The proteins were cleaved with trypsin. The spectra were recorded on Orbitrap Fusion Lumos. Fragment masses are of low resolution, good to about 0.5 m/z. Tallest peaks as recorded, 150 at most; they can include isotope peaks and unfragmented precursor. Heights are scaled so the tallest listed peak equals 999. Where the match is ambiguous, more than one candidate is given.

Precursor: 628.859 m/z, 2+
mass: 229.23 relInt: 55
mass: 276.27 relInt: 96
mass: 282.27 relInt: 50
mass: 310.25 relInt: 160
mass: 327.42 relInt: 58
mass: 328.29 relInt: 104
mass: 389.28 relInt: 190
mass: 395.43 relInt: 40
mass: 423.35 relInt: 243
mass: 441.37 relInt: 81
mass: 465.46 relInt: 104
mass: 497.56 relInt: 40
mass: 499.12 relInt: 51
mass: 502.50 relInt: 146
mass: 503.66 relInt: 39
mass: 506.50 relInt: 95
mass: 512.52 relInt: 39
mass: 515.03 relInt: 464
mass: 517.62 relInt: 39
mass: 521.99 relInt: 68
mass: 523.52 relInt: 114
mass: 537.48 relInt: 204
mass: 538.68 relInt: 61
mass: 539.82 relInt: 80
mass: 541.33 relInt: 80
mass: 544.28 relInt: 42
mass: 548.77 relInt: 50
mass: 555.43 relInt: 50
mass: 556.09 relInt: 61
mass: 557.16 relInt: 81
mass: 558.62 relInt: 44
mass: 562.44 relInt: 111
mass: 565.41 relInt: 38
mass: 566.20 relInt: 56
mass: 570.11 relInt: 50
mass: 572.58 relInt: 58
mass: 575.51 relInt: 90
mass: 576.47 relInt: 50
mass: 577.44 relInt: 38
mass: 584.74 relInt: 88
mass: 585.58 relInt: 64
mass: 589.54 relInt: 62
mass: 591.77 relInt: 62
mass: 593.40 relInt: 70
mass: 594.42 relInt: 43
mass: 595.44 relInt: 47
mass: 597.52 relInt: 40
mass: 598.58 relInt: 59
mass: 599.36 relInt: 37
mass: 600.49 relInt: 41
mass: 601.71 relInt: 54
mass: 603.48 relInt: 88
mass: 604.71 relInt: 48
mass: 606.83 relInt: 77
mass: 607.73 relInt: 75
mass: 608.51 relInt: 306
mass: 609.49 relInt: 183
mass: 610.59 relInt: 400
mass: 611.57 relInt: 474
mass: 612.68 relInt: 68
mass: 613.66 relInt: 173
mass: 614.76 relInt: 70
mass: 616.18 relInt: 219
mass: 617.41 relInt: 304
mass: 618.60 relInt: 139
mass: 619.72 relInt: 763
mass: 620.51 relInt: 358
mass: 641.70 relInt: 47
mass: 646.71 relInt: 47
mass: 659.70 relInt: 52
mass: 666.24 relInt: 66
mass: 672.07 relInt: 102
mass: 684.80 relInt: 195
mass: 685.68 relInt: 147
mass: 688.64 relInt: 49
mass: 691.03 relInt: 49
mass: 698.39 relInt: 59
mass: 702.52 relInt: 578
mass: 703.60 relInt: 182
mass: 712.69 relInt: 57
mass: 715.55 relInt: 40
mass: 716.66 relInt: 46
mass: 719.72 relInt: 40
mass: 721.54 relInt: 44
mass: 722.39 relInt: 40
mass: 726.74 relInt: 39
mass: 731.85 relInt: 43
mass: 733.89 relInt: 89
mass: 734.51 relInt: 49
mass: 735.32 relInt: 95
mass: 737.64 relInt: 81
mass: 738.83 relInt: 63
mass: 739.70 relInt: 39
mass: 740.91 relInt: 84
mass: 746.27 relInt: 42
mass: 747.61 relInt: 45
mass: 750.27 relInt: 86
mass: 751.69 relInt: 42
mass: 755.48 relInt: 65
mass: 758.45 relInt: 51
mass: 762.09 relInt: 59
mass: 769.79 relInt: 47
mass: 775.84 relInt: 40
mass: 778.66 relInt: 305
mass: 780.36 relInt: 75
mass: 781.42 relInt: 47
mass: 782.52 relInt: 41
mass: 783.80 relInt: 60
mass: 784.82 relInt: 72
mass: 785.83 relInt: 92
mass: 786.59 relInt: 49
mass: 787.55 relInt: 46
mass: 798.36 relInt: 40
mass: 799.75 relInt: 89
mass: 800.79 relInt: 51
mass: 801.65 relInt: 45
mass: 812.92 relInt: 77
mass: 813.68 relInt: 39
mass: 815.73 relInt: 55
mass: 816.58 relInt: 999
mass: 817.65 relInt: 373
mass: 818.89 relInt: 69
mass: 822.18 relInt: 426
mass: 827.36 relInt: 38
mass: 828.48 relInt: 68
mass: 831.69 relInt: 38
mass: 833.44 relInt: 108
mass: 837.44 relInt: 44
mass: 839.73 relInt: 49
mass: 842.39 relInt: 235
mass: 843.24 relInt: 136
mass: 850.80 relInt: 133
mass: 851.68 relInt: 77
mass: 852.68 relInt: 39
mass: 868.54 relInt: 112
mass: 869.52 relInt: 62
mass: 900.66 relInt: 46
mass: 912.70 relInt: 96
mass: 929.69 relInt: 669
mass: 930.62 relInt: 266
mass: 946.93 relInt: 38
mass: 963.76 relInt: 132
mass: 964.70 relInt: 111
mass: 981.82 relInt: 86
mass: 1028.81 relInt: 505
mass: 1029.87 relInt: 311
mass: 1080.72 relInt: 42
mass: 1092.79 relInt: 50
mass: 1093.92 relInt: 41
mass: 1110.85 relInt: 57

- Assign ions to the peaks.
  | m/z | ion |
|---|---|
| 276.27 | y2 |
| 389.28 | y3 |
| 502.50 | y4 |
| 702.52 | y6 |
| 816.58 | y7 |
| 929.69 | y8 |
| 465.46 | y8^2 |
| 1028.81 | y9 |
| 515.03 | y9^2 |
| 229.23 | b2 |
| 328.29 | b3 |
| 441.37 | b4 |
| 555.43 | b5 |
| 755.48 | b7 |
| 868.54 | b8 |
| 981.82 | b9 |
| 310.25 | b3-18 |
| 423.35 | b4-18 |
| 537.48 | b5-18 |
| 608.51 | b6-18 |
| 963.76 | b9-18 |
| 1092.79 | b10-18 |
| 619.72 | precursor-18^2 |
| 503.66 | y4+i |
| 703.60 | y6+i |
| 817.65 | y7+i |
| 869.52 | b8+i |
| 930.62 | y8+i |
| 1029.87 | y9+i |
| 1093.92 | b10-18+i |

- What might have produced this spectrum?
  EVVLNAELIEK
Match confidence: 99%

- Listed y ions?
  y2, y3, y4, y6, y7, y8 and y9.